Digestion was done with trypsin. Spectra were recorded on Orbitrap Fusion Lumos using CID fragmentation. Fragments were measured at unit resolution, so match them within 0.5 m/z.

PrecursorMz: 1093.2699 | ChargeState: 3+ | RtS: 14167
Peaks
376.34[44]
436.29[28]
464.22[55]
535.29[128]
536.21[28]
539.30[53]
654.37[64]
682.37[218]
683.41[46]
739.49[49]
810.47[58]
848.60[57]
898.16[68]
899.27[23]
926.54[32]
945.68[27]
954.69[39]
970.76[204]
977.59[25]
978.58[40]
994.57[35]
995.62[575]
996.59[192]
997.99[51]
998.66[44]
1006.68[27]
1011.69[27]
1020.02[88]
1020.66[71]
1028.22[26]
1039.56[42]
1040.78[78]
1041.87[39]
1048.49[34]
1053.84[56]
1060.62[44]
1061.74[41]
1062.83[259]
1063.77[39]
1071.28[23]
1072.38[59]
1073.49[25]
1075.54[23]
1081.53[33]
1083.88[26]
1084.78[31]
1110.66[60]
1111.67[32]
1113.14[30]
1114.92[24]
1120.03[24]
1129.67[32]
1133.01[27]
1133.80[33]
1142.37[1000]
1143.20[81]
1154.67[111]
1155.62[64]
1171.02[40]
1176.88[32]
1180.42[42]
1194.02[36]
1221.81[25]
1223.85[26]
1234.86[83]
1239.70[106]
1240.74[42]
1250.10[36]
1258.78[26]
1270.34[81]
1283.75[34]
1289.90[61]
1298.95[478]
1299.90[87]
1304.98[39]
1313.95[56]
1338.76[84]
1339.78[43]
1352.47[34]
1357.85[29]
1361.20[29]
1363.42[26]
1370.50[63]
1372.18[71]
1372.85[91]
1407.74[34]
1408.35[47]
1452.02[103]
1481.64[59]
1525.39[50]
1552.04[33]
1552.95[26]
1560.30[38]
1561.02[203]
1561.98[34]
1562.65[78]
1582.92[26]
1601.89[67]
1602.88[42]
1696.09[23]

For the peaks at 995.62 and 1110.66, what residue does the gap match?
The gap equals 115.04 and corresponds to aspartate (D), which has a residue mass of 115.03.

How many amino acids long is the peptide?
23 residues.

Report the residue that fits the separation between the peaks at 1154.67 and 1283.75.
Measured gap 129.08 versus residue mass 129.04: a match to glutamate (E).

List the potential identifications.
1. (tmt)-SFAFPFLDESIVK(tmt)VEDGQASLYK(tmt) | 99%

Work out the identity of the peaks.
{"376.34": "y1", "436.29": "a2", "464.22": "b2", "535.29": "b3", "536.21": "b3 isotope", "539.30": "y2", "682.37": "b4", "683.41": "b4 isotope", "739.49": "y4", "810.47": "y5", "848.60": "y11++", "898.16": "y12++", "926.54": "b6", "954.69": "y13++", "970.76": "b13++", "977.59": "y7-H2O", "978.58": "y7-NH3", "995.62": "y7", "996.59": "y7 isotope", "1020.02": "b14++", "1039.56": "b7", "1062.83": "y15++", "1084.78": "b15++", "1110.66": "y8", "1111.67": "y8 isotope", "1142.37": "b16++", "1154.67": "b8", "1155.62": "b8 isotope", "1176.88": "y17++", "1234.86": "b18++", "1239.70": "y9", "1240.74": "y9 isotope", "1270.34": "b19++", "1283.75": "b9", "1298.95": "y19++", "1338.76": "y10", "1339.78": "y10 isotope", "1452.02": "b22++", "1582.92": "b12", "1696.09": "y11"}

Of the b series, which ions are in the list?
b2, b3, b4, b6, b7, b8, b9, b12, b13, b14, b15, b16, b18, b19 and b22.

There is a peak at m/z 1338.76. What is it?
Ion: y10. m/z: 1338.76. Corresponds to the last 10 residues (VEDGQASLYK), charge 1+.

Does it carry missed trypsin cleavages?
Uncut after K13; total 1.

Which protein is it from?
Flavin-containing monooxygenase 1 (Fmo1, P36365), residues 332 to 354.